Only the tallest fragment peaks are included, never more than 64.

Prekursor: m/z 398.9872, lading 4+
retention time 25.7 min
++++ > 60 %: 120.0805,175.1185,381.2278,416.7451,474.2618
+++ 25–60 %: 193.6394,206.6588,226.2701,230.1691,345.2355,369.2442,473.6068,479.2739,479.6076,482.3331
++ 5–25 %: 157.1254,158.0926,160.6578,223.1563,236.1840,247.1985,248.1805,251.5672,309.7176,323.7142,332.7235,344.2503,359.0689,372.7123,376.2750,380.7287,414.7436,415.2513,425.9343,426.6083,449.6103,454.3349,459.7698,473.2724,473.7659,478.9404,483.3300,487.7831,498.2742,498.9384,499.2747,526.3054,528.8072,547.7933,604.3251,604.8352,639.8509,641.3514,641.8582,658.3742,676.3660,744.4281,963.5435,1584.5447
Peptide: [+229.1629]-RLFDANK[+229.1629]DR (confidence 0.99)
Chemical formula: C64[13C]8H119N19[15N]2O19 | Calculated monoisotopic mass: 1591.9200 Da | Share of listed intensity explained: 57% | Cleavages seen: 7 of 8 | Protein: Glucose-6-phosphate isomerase (GPI, P06744) | Protein positions: 28-36 | Precursor neutral mass: 1591.920 Da | Order taken from the database: K7-D8
Fragment annotation: 120.08 (imm(F)) | 158.09 (y1-NH3) | 175.12 (y1) | 193.64 (b1 2+) | 230.17 (tag ion) | 323.71 (b3 2+) | 372.71 (b4-NH3 2+) | 381.23 (b4 2+) | 416.75 (b5 2+) | 473.61 (b8 3+) | 473.77 (b6 2+) | 474.26 (y6 2+) | 482.33 (b2-NH3) | 547.79 (y7 2+) | 604.33 (y8 2+) | 658.37 (DANK[+229.1629] internal) | 744.43 (b4-NH3)

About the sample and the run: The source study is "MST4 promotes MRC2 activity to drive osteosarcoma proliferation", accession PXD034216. The sample is from Homo sapiens. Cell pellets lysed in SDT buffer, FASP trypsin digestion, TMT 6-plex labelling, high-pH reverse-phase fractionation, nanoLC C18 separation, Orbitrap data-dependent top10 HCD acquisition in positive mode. Recorded for this sample: strain: SaOS-2; material: osteosarcoma cells; tmt mix: MST4 overexpression and empty vector control, three replicates each. For digestion, trypsin was used. Fragment spectra were generated by HCD and measured on Orbitrap Fusion.